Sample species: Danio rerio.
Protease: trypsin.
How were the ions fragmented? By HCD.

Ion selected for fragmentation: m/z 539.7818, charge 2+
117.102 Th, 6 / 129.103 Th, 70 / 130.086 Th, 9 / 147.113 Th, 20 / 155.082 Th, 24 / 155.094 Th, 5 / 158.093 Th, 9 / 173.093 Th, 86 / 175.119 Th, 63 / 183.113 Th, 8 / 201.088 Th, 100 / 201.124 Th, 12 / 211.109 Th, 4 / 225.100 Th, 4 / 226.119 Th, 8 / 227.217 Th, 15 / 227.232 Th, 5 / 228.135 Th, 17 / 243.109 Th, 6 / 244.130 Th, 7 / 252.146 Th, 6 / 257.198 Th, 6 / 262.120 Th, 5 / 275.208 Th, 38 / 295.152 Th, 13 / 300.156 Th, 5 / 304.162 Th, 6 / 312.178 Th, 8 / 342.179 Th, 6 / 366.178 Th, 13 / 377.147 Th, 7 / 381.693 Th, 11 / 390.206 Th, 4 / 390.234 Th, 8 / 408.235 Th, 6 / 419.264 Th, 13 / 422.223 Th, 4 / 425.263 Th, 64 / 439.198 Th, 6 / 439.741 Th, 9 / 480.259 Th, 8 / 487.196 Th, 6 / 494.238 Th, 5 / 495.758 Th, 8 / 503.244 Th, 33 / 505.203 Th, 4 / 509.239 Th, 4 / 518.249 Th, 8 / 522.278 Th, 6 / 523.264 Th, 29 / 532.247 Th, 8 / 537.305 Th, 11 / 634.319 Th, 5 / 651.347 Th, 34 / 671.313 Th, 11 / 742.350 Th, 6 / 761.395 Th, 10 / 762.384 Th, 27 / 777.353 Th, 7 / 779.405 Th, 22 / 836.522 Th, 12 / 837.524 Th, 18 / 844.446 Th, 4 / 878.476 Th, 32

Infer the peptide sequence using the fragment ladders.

The 2+ precursor at m/z 539.7818 corresponds to a neutral mass of 1077.549 Da.

y series read C-terminus first; origin at water plus a proton (19.018):
y1 147.113: +128.095 = K
y2 275.208: +128.095 = K
y3 390.234: +115.026 = D
y4 537.305: +147.071 = F
y5 651.347: +114.042 = N
y6 779.405: +128.058 = Q
y7 878.476: +99.071 = V
Subtract the last y ion from the whole peptide (MH+): 200.08 = a gap consistent with A + E, or C + P

Take a proton (1.007) as the start and read the b series from the N-terminus:
b2 201.088: +200.081 = a gap consistent with A + E, or C + P
b3 300.156: +99.068 = V

The steps fix {200.081}VQNFDKK, where a mass stands for residues that they leave open.

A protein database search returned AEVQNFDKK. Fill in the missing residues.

AE weighs 200.080, for the gap of 200.081.
Total: 1077.545 Da calculated, 1077.549 Da from the precursor.

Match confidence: firm
Peaks accounted for: y1+ at 147.11, y2+ at 275.21, y3+ at 390.23, y4+ at 537.31, y5+ at 651.35, y6+ at 779.41, y6++ at 390.21, y7+ at 878.48, y7++ at 439.74, b2+ at 201.09, b3+ at 300.16, y1-H2O+ at 129.10, y1-NH3+ at 130.09, y2-H2O+ at 257.20, y5-NH3+ at 634.32, y6-H2O+ at 761.40, y6-NH3+ at 762.38, y6-NH3++ at 381.69, b6-H2O+ at 671.31, a2+ at 173.09, VQ internal at 228.14, QN internal at 243.11, DK internal at 244.13, NF internal at 262.12, VQN internal at 342.18, NFD internal at 377.15, QNFD internal at 505.20